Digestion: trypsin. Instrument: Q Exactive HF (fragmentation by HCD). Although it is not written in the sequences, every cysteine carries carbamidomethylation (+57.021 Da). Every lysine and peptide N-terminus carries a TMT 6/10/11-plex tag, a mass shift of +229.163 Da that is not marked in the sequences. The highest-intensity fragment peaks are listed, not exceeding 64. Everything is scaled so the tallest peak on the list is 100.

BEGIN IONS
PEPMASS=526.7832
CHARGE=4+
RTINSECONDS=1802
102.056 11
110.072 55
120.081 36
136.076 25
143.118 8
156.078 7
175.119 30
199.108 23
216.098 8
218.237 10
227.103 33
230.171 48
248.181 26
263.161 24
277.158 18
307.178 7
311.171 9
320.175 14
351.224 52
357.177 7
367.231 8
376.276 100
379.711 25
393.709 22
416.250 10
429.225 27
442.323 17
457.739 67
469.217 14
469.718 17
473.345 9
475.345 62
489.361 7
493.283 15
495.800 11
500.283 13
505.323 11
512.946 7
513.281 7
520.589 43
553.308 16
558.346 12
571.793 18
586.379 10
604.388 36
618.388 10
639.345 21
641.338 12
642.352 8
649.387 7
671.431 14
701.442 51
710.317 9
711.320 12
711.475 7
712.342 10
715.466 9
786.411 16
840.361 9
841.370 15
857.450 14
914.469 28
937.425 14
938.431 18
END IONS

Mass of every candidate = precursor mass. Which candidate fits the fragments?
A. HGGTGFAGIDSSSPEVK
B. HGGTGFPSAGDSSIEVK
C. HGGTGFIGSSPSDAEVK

Answer: A
Matches (b and y ions) = 15 for A, 8 for B and 8 for C.

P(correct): 99%
Peak assignments: 102.056 immonium E | 110.072 immonium H | 120.081 immonium F | 199.108 int PE-28 | 216.098 int GGT | 227.103 int PE | 230.171 cleaved tag | 311.171 b5-18^2+ | 320.175 b5^2+ | 351.224 y4^2+ | 357.177 int AGID | 367.231 b1 | 376.276 y1 | 393.709 b6^2+ | 429.225 b7^2+ | 457.739 b8^2+ | 475.345 y2 | 571.793 b10^2+ | 586.379 y3-18 | 604.388 y3 | 639.345 b5 | 701.442 y4 | 786.411 b6 | 857.450 b7 | 914.469 b8